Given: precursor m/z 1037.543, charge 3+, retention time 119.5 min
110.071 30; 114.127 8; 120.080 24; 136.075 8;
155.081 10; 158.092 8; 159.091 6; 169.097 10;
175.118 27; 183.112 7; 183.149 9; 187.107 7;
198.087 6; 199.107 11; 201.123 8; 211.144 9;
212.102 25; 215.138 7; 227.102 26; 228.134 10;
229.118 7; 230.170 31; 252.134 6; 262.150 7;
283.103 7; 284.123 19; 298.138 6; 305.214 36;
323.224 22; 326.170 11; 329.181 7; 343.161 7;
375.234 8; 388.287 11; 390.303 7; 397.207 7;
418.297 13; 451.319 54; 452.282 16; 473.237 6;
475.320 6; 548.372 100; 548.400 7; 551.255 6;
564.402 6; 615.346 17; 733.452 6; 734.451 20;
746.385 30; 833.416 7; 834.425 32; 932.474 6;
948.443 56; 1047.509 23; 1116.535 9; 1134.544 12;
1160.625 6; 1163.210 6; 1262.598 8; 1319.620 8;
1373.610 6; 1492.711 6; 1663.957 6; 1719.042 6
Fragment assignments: 451.319 [y1]; 548.372 [y2]; 734.451 [y3]; 452.282 [b1]; 615.346 [b2]; 746.385 [b3]; 833.416 [b4]; 948.443 [b5]; 1047.509 [b6]; 1134.544 [b7]; 1262.598 [b9]; 1319.620 [b10]; 1116.535 [b7-H2O]; 169.097 [internal VS-H2O]; 183.112 [internal TV-H2O]; 187.107 [internal VS]; 199.107 [internal PE-CO]; 201.123 [internal TV]; 227.102 [internal PE]; 228.134 [internal VGA]; 229.118 [internal EV]; 326.170 [internal PEV]; 329.181 [internal GATV]; 473.237 [internal VFPE]; 120.080 [imm F]; 136.075 [imm Y]; 159.091 [imm W]; 305.214 [whole tag]
Rank 1: (+304.21)-FYMSDVSAGGATVFPEVGASVWPK(+304.21)
Confidence: 99%
Calculated monoisotopic mass: 3109.6080 Da; Backbone bonds with an ion: 12 of 23; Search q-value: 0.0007; Protein: Prolyl 4-hydroxylase subunit alpha-1 (P4ha1, Q60715); Residues: 455-478; Protein's organism: Mus musculus; Peptide ends: one end was not made by the enzyme

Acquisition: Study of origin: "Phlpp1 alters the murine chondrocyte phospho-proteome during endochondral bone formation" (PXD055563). The specimen is from Mus musculus. The protein sample was treated with trypsin for digestion. Mass spectrometer: Orbitrap Fusion Lumos.